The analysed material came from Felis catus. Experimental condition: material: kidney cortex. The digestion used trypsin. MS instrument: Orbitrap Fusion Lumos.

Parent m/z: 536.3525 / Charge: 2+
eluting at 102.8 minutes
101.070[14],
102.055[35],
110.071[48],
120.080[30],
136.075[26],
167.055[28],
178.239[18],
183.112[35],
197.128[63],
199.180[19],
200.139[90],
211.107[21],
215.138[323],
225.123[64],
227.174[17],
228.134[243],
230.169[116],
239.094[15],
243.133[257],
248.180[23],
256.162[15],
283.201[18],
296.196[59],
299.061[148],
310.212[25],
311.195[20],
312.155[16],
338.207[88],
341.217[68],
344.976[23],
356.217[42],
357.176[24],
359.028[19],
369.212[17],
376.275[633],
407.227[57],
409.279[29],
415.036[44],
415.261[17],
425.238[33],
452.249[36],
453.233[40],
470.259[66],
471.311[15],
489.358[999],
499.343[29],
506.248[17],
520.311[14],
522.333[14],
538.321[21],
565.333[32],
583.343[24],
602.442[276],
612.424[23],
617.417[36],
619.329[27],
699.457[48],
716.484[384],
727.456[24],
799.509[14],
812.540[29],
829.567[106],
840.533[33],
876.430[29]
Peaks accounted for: {"489.358": "y2", "376.275": "y1", "716.484": "y4", "215.138": "a2", "602.442": "y3", "243.133": "b2", "228.134": "internal LN", "230.169": "intact tag", "829.567": "y5", "200.139": "internal LN-CO", "338.207": "b3-H2O", "341.217": "internal LLN", "470.259": "b4", "225.123": "b2-H2O", "699.457": "y4-NH3", "356.217": "b3", "453.233": "b4-NH3", "452.249": "b4-H2O", "102.055": "a1", "565.333": "b5-H2O", "812.540": "y5-NH3", "583.343": "b5", "199.180": "internal LL-CO", "227.174": "internal LL"}
Candidates: {"ELLNIIK[+229.1629]": "fairly high"}
Modified residues: a TMT 6/10/11-plex tag on K7
Chemical formula: C47[13C]4H91N10[15N]O13
Calculated mass: 1070.6902 Da
Share of listed intensity explained: 77%
Cleavages seen: 5 of 6
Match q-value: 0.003